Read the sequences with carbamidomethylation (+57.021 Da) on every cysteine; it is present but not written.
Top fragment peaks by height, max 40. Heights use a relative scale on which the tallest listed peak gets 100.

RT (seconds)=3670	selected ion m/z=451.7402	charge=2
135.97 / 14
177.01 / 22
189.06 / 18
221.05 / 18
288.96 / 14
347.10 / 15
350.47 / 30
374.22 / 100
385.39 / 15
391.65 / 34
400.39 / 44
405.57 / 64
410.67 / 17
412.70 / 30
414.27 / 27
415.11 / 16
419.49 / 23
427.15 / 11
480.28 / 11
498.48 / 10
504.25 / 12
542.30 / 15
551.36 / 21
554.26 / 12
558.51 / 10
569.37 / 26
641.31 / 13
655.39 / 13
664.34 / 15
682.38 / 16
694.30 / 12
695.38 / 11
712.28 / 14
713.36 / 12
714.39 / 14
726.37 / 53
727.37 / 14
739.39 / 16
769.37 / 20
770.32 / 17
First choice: YGIAHLATG
Match confidence: very high, 99%
Other candidates: -
PTMs: none | Calculated monoisotopic mass: 901.4658 Da | Protein match: Adenylate kinase (adk1, P33075) | Residues: 27-35 | Species: Schizosaccharomyces pombe | Precursor neutral mass: 901.466 Da | Cleavage: one end was not made by the enzyme | Order not shown by the fragments: A4-H5, T8-G9
Peak labels: y2 = 177.01, b2 = 221.05, y5-H2O = 480.28, b5 = 542.30, y6 = 569.37, b6 = 655.39, y7-H2O = 664.34, y7 = 682.38, b7 = 726.37, b7 isotope = 727.37, y8 = 739.39

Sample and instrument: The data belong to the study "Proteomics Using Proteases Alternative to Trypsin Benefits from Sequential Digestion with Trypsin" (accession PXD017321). The specimen is from Schizosaccharomyces pombe OY26. Sample details: strain: oy26; material: whole cell lysate; extract: in-gel digest with AspN. Cleavage enzyme: Asp-N. Tandem mass spectra were obtained on LTQ Orbitrap Elite by means of CID fragmentation. Low-resolution MS/MS; allow 0.5 m/z on fragment masses.